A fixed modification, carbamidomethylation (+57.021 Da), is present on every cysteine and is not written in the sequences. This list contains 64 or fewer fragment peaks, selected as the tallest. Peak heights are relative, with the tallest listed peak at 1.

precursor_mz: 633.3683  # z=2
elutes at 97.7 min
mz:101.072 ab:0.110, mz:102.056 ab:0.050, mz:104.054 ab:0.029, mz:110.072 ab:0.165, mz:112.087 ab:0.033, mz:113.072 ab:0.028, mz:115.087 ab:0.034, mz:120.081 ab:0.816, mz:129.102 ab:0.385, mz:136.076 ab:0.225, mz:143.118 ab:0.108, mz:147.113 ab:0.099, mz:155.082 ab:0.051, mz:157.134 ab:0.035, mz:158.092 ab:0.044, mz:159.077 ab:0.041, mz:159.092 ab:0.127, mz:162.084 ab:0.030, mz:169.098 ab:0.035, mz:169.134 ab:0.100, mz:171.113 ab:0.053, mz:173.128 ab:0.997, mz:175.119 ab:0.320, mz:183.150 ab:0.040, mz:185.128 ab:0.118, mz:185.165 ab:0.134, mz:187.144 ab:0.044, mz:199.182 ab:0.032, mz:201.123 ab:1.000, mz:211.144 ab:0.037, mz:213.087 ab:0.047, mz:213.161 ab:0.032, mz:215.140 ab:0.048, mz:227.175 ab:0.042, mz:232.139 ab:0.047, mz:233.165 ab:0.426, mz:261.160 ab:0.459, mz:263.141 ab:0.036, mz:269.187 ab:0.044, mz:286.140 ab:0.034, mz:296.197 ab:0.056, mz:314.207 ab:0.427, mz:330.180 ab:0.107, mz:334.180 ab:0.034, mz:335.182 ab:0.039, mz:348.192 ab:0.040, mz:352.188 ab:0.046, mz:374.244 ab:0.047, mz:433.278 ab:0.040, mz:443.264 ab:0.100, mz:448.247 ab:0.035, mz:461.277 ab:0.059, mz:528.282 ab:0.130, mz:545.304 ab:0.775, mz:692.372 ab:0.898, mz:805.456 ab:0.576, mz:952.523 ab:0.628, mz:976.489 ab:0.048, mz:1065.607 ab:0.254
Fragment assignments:
mz,ion
175.119,y1 +R
448.247,y4 +SSV
545.304,y5 +P
692.372,y6 +F
805.456,y7 +L
952.523,y8 +F
1065.607,y9 +L
201.123,b2 +SI
314.207,b3 +L
461.277,b4 +F
158.092,y1-NH3
528.282,y5-NH3
296.197,b3-H2O
443.264,b4-H2O
173.128,a2
433.278,a4
199.182,internal-IL-CO
227.175,internal-IL
233.165,internal-LF-CO
261.160,internal-LF
374.244,internal-ILF
112.087,imm. R-NH3
120.081,imm. F
Candidate: SILFLFPSSVR, 0.99
Formula: C61H96N14O15; Precursor error: +3.2 ppm; Bond coverage: 7 of 10; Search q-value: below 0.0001; Residues whose order the peaks leave open: S1-I2, S8-V10

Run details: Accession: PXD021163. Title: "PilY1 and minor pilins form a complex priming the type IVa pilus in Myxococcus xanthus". This sample is of Myxococcus xanthus DK 1622 origin. Sample conditions: strain: DK1622 derivative. The protein sample was treated with trypsin for digestion. Spectra were acquired on Q Exactive.